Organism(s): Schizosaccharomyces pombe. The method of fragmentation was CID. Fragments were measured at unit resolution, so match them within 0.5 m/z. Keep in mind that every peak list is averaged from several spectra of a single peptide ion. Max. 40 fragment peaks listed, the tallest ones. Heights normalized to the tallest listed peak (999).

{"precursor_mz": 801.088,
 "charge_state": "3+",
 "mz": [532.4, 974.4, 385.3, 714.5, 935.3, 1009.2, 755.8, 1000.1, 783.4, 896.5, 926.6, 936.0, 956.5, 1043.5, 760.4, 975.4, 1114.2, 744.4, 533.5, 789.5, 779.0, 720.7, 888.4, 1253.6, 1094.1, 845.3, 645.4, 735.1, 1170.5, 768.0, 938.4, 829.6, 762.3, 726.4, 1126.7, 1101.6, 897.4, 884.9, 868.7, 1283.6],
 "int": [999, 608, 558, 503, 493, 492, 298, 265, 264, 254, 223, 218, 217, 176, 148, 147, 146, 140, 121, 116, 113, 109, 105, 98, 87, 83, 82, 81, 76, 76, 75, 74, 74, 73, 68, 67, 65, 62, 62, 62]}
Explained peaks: y3 at 385.3; y4 at 532.4; y5 at 645.4; y6 at 760.4; y7 at 888.4; y12^2 at 714.5; y13^2 at 779.0; y14^2 at 829.6; y19^2 at 1094.1; b7 at 744.4; b8 at 845.3; b9 at 974.4; b11 at 1170.5; b12 at 1283.6; b17^2 at 935.3; b18^2 at 1009.2; b20^2 at 1114.2; y9-NH3 at 1101.6; b7-H2O at 726.4; b9-H2O at 956.5; b17-H2O^2 at 926.6; b18-H2O^2 at 1000.1; y4 iso1 at 533.5; b9 iso1 at 975.4
Likeliest peptide: TLDVDSITEPVLTEQDIFPIR
Probability: 0.99
Elemental formula: C107H173N25O37
Calculated mass: 2400.2424 Da
Matched intensity: 74%
Species: Schizosaccharomyces pombe